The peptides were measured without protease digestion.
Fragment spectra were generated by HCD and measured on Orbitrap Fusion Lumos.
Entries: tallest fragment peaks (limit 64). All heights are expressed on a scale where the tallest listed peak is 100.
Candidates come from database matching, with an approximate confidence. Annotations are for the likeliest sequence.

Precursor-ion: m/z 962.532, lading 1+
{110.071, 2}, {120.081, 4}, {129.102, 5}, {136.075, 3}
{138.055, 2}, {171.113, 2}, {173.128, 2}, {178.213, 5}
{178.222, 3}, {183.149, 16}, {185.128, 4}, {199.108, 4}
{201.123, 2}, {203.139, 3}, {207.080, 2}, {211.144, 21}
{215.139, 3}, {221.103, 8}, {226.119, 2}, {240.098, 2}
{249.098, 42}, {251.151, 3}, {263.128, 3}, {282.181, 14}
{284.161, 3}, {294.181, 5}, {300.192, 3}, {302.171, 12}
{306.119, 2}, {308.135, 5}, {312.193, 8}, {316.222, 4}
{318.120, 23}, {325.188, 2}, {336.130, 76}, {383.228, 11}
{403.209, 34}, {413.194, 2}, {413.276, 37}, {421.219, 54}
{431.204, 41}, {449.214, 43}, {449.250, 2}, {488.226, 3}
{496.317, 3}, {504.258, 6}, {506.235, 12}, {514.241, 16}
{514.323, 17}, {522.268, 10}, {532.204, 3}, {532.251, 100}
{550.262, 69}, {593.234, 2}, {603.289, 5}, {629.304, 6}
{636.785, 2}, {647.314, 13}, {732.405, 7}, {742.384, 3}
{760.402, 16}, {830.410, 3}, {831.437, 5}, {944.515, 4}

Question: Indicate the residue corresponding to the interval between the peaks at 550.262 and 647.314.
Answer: With a residue mass of 97.053, proline (P) matches the gap of 97.052.

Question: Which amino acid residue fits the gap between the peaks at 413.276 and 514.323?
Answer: Peak-to-peak difference 101.047; matches threonine (T), residue mass 101.048.

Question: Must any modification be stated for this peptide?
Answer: Reportable modification: yes; cyclisation to pyroglutamate on the N-terminus.

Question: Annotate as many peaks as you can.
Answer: 110.071 (H immonium); 171.113 (internal TP-CO); 173.128 (internal SI-CO); 183.149 (internal PL-CO); 185.128 (y2-H2O+); 199.108 (internal TP); 201.123 (internal SI); 203.139 (y2+); 211.144 (internal PL); 215.139 (internal IT); 221.103 (a2+); 249.098 (b2+); 282.181 (internal PLA); 284.161 (internal SIT-H2O); 294.181 (internal ITP-H2O); 302.171 (internal SIT); 308.135 (a3+); 312.193 (internal ITP); 316.222 (y3+); 336.130 (b3+); 383.228 (internal TPLA); 413.276 (y4+); 421.219 (a4+); 431.204 (b4-H2O+); 449.214 (b4+); 496.317 (y5-H2O+); 514.323 (y5+); 522.268 (a5+); 532.251 (b5-H2O+); 550.262 (b5+); 629.304 (b6-H2O+); 647.314 (b6+); 732.405 (a7+); 742.384 (b7-H2O+); 760.402 (b7+); 831.437 (b8+); 944.515 (parent-H2O+)

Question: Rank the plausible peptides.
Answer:
* [Gln->pyro-Glu]-QHSITPLAL, probability 99%

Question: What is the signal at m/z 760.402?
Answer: The peak at m/z 760.402 comes from b7+, that is, the first 7 residues (QHSITPL), charge 1+.